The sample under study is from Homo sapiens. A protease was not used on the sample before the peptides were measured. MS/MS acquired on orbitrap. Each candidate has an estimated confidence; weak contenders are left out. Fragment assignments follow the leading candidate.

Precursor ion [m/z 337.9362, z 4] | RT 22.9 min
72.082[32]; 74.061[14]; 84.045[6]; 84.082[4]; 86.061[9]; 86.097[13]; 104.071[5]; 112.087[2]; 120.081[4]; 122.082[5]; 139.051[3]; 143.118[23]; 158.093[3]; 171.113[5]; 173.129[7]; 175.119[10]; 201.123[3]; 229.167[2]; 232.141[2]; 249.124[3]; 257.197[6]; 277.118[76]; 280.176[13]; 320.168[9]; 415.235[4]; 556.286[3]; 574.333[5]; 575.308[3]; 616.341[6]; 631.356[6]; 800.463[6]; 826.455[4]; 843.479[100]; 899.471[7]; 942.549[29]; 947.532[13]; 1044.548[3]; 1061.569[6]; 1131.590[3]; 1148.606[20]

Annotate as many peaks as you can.
175.119 is y_1, 232.141 is y_2, 800.463 is y_6, 947.532 is y_7, 1061.569 is y_8, 1148.606 is y_9, 201.123 is b_2, 158.093 is y_1-NH3, 1044.548 is y_8-NH3, 1131.590 is y_9-NH3, 74.061 is a_1, 173.129 is a_2, 72.082 is imm. V, 84.082 is imm. K-NH3, 112.087 is imm. R-NH3, 120.081 is imm. F

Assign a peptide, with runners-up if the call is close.
1) TVSNFKRFHGR, 99%

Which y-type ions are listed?
y1, y2, y6, y7, y8 and y9.

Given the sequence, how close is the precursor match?
The expected m/z is 337.9363, making the error -0.2 ppm.

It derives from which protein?
Heat shock protein 105 kDa (HSPH1, Q92598), residues 63 to 73.